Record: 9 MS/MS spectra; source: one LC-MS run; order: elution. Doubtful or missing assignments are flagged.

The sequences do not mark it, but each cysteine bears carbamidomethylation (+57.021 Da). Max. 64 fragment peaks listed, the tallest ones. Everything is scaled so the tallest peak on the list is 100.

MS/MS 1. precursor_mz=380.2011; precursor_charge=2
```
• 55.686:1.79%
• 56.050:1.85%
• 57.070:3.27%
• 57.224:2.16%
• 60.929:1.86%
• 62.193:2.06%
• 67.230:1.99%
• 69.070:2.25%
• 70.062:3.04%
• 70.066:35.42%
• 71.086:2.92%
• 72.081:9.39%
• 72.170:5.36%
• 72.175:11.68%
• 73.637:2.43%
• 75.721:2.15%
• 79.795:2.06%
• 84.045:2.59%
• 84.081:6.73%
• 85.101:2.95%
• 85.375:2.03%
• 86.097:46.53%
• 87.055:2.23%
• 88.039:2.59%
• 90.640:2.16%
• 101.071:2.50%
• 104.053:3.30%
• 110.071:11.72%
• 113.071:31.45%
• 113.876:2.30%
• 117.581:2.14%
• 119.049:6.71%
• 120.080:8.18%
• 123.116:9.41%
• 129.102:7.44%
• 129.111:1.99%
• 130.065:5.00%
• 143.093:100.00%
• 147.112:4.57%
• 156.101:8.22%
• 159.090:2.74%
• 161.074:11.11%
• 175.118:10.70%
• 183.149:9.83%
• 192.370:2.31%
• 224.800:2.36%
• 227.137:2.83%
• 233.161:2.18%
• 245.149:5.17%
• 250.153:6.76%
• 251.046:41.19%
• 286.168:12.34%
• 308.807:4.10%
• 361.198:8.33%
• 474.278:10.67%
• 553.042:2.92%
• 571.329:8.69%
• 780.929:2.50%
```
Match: unidentified

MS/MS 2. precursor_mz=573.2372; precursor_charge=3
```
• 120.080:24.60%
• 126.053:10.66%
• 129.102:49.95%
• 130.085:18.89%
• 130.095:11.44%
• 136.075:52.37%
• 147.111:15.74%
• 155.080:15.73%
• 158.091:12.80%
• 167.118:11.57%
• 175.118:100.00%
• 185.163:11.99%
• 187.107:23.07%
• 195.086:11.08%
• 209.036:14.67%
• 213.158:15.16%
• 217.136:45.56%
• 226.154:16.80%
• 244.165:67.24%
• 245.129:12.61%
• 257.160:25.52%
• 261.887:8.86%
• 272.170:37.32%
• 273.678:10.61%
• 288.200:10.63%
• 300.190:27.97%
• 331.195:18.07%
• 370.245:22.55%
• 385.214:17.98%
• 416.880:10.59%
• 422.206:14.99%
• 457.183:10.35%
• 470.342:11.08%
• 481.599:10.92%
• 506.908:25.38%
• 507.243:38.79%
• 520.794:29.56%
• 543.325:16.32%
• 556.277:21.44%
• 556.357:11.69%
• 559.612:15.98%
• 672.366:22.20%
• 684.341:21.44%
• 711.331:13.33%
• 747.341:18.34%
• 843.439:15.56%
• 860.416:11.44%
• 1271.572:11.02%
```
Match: none found

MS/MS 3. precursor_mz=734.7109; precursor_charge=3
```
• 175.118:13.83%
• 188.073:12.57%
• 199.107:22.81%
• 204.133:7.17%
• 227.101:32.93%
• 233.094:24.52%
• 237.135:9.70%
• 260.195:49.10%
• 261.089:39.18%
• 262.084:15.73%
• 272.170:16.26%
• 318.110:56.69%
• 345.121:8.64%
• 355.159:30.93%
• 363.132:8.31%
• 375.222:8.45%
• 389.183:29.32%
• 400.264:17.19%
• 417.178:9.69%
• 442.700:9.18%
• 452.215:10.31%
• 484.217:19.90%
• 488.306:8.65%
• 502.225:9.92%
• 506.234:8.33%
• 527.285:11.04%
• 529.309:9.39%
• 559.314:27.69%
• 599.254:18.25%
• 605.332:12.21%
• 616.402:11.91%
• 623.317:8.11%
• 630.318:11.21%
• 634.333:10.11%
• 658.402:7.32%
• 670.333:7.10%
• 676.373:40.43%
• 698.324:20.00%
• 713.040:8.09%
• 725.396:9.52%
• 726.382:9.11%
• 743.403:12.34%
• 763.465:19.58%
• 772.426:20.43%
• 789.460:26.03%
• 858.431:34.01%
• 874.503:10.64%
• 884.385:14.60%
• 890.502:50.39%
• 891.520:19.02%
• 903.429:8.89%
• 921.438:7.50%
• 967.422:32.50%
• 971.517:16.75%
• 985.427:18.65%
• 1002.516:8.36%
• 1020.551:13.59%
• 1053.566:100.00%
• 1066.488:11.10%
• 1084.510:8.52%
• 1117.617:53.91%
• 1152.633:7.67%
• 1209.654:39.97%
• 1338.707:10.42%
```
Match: no reliable match
Part of the spectrum fits: MEGVYTLFEKPR, 2+, precursor 735.37. Ions: y1 175.118, b2 261.089, y2 272.170, b3 318.110, y3 400.264, b4 417.178, y4 529.309, y5 676.373, y6 789.460, y8 1053.566, y9 1152.633, y11 1338.707

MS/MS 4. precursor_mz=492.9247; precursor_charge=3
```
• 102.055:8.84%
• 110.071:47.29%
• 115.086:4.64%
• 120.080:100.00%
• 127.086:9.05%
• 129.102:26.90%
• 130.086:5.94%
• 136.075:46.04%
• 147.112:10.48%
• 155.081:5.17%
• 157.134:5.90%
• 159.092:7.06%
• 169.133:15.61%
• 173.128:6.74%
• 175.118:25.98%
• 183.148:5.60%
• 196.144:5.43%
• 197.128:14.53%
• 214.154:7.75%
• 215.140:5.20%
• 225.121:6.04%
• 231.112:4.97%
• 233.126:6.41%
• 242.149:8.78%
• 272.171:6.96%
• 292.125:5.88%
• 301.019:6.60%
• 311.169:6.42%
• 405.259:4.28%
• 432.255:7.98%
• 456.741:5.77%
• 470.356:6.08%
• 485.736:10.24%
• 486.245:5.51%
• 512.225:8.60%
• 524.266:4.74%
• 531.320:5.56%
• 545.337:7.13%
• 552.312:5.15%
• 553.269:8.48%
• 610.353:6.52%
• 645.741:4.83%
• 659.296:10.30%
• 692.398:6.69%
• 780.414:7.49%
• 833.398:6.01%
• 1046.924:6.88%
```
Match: unknown

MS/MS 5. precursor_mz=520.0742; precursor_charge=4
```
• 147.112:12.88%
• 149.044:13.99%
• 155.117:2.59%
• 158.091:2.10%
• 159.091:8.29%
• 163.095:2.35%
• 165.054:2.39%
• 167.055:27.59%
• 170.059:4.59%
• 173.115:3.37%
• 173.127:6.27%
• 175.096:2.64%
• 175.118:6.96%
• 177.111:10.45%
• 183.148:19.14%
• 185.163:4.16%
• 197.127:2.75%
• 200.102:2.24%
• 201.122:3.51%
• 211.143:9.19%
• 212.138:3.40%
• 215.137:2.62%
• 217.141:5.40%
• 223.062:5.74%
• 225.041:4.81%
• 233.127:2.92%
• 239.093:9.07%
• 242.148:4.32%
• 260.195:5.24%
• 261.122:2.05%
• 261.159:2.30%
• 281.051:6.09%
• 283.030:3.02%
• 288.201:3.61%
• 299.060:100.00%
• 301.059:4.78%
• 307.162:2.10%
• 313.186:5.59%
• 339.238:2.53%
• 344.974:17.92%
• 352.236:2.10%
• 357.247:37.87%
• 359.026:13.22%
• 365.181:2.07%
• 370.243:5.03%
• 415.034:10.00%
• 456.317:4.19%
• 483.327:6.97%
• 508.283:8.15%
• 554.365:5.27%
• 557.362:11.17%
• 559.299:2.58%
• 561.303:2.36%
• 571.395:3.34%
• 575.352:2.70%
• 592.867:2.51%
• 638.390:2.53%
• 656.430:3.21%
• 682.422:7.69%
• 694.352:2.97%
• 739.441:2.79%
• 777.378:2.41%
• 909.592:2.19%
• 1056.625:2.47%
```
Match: unidentified

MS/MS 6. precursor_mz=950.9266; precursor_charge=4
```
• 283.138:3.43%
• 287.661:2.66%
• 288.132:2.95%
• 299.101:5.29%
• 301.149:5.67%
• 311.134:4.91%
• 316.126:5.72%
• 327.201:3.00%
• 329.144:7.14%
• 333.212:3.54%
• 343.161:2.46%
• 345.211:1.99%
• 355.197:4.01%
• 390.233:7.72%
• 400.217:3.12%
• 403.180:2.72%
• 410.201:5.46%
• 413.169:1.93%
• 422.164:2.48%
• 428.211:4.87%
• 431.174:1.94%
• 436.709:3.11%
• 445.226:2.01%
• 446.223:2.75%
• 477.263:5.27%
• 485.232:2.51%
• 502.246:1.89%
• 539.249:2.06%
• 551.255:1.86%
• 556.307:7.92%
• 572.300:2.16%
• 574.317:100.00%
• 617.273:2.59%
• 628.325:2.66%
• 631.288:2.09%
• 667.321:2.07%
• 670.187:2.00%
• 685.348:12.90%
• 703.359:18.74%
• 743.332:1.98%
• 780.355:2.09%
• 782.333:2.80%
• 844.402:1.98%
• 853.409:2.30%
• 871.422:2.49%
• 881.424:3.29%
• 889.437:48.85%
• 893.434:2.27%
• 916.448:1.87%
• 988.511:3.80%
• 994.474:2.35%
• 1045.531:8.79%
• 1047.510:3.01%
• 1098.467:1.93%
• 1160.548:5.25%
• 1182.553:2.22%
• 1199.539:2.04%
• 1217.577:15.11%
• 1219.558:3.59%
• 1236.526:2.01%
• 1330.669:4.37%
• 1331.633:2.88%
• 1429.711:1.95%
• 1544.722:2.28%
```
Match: unknown

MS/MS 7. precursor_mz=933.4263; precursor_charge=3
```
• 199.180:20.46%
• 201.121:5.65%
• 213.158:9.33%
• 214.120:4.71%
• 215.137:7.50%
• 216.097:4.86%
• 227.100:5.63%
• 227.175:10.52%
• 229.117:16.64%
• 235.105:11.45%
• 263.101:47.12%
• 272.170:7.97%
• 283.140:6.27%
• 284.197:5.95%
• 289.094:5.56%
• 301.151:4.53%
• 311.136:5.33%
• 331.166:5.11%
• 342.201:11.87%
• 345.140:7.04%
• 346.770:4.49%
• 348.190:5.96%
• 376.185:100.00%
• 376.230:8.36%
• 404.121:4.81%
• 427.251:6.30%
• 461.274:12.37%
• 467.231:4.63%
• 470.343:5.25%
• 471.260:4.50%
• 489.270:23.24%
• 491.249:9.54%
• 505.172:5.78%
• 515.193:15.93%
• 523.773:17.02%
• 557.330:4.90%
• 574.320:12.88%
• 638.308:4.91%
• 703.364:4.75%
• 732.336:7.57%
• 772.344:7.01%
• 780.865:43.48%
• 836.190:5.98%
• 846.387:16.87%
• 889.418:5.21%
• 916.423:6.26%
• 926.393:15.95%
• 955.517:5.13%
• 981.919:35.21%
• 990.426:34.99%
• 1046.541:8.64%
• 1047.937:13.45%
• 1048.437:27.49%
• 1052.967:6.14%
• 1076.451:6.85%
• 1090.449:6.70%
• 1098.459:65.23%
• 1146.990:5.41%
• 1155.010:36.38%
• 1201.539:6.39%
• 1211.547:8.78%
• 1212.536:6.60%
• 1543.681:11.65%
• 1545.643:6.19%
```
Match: no peptide assigned

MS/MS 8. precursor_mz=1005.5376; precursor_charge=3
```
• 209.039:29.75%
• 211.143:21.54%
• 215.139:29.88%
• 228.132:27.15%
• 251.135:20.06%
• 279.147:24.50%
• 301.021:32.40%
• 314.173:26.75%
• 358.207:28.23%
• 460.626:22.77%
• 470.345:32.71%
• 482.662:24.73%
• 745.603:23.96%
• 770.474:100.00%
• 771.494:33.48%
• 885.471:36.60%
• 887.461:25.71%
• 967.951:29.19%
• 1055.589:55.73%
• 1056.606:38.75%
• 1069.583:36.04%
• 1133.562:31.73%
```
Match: KCGLIELAEGGTLLFDEIGDLPLALQTK, probability 0.60
Peaks accounted for:
770.474	y7
1055.589	y10
885.471	b8
358.207	y3-H2O
314.173	internal-ELA

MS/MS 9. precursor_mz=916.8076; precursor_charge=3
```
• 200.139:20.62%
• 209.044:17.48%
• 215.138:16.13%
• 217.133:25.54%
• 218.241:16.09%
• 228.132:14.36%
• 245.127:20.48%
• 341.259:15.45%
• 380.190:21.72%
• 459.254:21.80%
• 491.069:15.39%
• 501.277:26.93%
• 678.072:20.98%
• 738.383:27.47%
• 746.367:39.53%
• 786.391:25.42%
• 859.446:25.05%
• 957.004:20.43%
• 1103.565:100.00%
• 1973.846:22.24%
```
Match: unknown

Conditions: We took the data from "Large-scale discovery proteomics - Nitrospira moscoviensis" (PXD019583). Material from Nitrospira moscoviensis was analysed. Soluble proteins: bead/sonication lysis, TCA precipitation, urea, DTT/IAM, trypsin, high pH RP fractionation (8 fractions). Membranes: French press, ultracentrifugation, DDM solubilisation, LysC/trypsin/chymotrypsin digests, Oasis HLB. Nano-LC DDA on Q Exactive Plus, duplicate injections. Experimental condition: run type: fraction series; strain: M-1; genome: NZ_CP011801.1; material: cells; medium: NOB mineral salts medium with nitrite; setting: membrane bioreactor, steady state; extract: soluble protein fraction, high pH reversed-phase fractionated; fraction: high pH fraction 6. Enzymatic digestion was performed using trypsin.